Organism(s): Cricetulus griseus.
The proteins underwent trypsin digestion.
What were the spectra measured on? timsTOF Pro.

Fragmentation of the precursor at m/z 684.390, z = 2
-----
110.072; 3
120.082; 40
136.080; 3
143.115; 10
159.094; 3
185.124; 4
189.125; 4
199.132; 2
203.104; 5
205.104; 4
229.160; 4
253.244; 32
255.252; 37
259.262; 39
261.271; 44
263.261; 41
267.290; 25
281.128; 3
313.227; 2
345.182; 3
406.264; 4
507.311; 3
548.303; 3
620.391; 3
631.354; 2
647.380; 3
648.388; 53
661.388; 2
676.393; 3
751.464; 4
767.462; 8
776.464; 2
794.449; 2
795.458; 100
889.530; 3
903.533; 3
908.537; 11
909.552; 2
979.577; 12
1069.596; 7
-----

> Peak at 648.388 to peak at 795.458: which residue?
Gap 147.070: phenylalanine (F), residue mass 147.068.

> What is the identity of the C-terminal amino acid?
That is leucine or isoleucine (L/I).

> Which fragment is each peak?
189.13 = y2, 406.26 = b1, 648.39 = b3, 795.46 = b4, 908.54 = b5, 979.58 = b6, 507.31 = a2, 620.39 = a3, 767.46 = a4, 120.08 = imm(F)

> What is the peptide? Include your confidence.
[+304.2071]-TELFIAAEGI
P(correct): 0.95

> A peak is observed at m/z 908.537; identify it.
m/z 908.537: b5, the first 5 residues (TELFI), charge 1+.

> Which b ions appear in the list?
b1, b3, b4, b5 and b6.

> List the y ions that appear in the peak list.
y2.

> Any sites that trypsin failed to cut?
Missed sites: 0.